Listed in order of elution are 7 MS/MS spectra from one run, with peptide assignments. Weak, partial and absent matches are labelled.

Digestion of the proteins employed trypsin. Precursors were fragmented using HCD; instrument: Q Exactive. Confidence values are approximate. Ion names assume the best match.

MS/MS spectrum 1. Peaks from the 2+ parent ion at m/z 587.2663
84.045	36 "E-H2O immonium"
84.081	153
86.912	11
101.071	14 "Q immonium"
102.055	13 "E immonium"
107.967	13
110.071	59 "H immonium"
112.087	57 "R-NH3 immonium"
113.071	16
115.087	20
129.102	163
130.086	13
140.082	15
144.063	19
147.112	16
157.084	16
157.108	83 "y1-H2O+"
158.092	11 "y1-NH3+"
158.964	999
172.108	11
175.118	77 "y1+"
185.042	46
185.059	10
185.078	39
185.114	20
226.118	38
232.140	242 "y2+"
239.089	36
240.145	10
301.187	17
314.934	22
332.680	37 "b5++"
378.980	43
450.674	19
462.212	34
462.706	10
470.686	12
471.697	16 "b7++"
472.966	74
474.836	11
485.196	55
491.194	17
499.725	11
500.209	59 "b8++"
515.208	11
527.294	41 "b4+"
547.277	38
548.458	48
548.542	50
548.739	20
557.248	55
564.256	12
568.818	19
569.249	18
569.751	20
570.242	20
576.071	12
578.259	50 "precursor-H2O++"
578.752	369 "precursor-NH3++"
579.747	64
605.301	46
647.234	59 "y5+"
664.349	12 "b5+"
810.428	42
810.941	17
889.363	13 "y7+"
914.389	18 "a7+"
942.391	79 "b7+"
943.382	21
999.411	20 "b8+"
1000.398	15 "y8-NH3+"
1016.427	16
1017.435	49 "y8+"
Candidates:
1. RQIEHC[+45.9877]EGR (confidence 90%)

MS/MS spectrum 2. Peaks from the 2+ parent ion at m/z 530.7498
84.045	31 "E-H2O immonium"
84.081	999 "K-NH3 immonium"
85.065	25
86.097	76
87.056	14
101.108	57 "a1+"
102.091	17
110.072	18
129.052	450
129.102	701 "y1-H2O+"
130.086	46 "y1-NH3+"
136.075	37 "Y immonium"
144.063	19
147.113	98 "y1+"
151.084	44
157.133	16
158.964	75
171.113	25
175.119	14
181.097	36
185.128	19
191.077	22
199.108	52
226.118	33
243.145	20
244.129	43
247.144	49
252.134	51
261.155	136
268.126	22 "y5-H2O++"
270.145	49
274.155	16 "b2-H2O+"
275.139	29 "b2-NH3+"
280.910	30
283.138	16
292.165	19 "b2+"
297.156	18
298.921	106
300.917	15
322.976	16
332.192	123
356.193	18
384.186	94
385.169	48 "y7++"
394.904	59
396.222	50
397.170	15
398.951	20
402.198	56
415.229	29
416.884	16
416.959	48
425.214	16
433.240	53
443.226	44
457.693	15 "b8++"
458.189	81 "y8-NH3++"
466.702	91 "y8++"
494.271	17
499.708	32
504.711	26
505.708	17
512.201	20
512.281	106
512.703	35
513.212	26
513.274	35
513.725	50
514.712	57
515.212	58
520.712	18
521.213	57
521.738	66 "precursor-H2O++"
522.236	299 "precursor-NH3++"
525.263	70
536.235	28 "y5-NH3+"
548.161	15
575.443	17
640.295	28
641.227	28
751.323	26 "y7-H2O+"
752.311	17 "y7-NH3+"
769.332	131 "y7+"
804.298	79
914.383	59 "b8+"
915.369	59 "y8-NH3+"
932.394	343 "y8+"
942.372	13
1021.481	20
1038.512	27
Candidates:
1. KYSEDGSFK (confidence 85%)
Mods: none
Formula: C47H69N11O17
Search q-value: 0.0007

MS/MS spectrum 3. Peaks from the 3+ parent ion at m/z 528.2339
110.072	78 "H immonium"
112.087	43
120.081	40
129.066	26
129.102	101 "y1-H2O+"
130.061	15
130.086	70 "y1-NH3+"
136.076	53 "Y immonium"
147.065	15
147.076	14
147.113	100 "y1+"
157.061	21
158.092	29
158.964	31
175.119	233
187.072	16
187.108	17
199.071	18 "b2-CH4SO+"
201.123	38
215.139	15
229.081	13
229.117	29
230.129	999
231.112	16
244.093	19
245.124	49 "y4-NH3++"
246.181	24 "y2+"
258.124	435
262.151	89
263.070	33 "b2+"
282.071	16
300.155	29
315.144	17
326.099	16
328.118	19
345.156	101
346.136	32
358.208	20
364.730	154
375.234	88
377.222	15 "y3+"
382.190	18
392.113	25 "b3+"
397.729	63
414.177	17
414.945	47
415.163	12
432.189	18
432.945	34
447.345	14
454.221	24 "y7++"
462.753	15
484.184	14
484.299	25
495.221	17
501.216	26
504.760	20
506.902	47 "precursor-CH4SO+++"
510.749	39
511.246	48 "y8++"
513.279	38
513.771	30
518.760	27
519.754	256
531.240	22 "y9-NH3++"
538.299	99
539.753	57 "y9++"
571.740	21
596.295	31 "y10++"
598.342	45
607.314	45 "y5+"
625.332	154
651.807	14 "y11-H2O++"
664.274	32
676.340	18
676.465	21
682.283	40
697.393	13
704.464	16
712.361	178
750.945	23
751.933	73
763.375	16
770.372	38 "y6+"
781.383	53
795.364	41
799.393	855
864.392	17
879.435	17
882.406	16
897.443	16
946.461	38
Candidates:
1. M[Oxidation]DEIGNHYTEMVK (confidence 90%)
Mods: oxidation on M1
Formula: C66H103N17O24S2
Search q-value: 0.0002

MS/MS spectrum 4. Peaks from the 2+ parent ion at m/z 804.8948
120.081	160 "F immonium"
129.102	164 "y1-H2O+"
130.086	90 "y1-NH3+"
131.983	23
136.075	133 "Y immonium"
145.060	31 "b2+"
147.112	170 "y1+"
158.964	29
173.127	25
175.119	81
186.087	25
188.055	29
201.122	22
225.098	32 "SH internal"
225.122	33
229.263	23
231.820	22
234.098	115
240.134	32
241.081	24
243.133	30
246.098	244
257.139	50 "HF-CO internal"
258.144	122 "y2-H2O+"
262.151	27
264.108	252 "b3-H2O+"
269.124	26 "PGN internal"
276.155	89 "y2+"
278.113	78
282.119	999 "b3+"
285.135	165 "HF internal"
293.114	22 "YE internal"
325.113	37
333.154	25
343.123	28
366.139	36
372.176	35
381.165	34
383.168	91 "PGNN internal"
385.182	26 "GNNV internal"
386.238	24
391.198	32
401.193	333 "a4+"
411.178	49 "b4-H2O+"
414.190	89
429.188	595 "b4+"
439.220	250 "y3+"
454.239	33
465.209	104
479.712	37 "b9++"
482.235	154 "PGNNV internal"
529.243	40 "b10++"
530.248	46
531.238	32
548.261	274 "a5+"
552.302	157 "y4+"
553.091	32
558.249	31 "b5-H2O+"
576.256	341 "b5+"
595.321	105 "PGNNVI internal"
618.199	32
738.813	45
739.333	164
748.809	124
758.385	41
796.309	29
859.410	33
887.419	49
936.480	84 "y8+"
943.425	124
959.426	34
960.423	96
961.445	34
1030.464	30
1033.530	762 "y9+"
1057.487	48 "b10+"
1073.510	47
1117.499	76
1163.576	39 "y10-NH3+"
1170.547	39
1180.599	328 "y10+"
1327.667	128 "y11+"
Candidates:
1. GSHFFPGNNVIYEK (confidence 99%)
Mods: none
Formula: C75H105N19O21
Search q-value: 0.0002

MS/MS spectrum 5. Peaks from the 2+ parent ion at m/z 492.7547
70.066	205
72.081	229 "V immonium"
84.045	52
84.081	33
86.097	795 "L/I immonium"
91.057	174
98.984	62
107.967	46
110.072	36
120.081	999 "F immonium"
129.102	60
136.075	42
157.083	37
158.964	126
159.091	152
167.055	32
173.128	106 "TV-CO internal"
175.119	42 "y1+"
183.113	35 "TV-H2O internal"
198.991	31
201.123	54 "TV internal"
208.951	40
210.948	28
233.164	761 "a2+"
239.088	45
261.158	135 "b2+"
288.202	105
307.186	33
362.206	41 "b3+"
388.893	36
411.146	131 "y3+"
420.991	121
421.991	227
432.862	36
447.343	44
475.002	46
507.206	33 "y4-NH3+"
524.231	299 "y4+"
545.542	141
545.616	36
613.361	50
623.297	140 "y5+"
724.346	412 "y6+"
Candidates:
1. FLTVLC[+45.9877]SR (confidence 75%)

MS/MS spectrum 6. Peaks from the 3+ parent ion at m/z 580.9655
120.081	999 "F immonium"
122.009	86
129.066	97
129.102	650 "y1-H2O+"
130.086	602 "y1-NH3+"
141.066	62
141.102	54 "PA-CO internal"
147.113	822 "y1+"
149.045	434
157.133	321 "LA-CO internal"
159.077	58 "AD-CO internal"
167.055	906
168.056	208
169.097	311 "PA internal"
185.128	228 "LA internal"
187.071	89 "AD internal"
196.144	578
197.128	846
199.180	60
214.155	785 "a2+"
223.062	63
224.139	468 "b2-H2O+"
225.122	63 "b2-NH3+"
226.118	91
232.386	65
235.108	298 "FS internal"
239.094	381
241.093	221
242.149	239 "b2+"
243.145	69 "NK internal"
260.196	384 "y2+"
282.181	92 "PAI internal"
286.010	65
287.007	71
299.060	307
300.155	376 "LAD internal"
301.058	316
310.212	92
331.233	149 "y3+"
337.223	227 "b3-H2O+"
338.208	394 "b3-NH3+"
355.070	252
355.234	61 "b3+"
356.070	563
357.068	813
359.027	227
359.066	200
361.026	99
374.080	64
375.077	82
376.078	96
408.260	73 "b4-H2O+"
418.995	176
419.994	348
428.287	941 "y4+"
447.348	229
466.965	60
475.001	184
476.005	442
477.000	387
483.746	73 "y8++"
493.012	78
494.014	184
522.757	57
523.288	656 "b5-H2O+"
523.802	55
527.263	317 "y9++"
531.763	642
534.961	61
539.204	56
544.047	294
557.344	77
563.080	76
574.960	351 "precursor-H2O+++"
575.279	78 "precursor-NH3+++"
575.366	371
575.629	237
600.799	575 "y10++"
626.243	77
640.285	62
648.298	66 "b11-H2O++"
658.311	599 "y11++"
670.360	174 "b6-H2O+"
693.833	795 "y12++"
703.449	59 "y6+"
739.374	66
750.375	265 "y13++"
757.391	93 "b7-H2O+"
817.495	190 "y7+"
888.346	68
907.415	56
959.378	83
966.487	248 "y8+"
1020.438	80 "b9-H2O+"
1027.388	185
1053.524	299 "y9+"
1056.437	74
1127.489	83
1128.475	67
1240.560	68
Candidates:
1. QLLADFSC[+45.9877]NKFPAIK (confidence 90%)

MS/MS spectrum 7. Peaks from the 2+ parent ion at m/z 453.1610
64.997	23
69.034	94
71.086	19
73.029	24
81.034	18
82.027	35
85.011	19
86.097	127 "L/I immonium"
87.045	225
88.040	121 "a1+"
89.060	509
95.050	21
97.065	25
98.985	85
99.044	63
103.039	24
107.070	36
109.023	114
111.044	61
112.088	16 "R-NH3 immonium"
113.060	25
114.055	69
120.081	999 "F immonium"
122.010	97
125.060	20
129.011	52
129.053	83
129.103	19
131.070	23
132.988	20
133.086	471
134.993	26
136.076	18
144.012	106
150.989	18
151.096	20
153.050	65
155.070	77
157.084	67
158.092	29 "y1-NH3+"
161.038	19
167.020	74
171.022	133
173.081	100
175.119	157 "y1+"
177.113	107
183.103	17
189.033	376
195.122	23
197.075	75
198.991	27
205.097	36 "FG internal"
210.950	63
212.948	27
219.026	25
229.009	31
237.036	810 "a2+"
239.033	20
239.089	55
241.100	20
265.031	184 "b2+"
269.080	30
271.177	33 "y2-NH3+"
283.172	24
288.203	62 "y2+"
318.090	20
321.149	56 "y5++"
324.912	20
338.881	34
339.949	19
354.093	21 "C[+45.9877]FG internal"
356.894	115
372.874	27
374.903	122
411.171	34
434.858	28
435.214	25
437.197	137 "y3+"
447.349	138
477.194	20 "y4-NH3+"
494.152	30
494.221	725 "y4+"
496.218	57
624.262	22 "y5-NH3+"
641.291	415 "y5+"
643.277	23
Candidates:
1. DC[+45.9877]FGC[+45.9877]LR (confidence 90%)